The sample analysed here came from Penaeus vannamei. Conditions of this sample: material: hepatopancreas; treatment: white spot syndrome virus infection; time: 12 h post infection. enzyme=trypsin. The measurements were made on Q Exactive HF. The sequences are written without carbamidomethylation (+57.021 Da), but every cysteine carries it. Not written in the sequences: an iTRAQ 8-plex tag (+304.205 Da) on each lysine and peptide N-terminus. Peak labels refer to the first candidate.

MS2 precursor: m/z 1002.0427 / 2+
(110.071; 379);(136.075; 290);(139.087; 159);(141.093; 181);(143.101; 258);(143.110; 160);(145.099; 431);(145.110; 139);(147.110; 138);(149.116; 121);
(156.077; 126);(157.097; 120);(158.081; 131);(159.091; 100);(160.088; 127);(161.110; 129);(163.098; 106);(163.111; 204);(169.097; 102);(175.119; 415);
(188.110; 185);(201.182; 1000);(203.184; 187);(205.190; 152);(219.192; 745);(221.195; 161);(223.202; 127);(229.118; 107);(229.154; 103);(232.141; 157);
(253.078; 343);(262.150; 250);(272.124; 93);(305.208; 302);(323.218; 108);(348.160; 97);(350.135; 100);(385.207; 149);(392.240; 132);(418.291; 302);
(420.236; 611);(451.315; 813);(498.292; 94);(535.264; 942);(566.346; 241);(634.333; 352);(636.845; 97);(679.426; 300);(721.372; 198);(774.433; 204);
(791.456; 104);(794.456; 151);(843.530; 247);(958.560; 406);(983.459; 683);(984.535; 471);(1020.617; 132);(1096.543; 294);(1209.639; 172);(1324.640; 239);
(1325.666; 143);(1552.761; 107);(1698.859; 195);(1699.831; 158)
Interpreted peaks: internal SFD (350.135), a1 (392.240), b1 (420.236), y1 (451.315), b2 (535.264), y2 (566.346), b3 (634.333), y3 (679.426), b4 (721.372), y4 (794.456), b6 (983.459), y6 (1020.617), b7 (1096.543), b8 (1209.639), b9 (1324.640), b11 (1552.761)
Candidate peptides:
#1 DDVSFDLIDIDK [99%]
PTMs: only the fixed ones
Elemental formula: C75[13C]14H143N19[15N]2O30
Share of listed intensity explained: 34%
Protein: Putative hemocyte protein-glutamine gamma-glutamyltransferase (C7M84_020447, A0A3R7PCW4)
Protein positions: 573-584
Taxon: Penaeus vannamei
Precursor neutral mass: 2002.071 Da
Order not fixed by the main ion series: F5-D6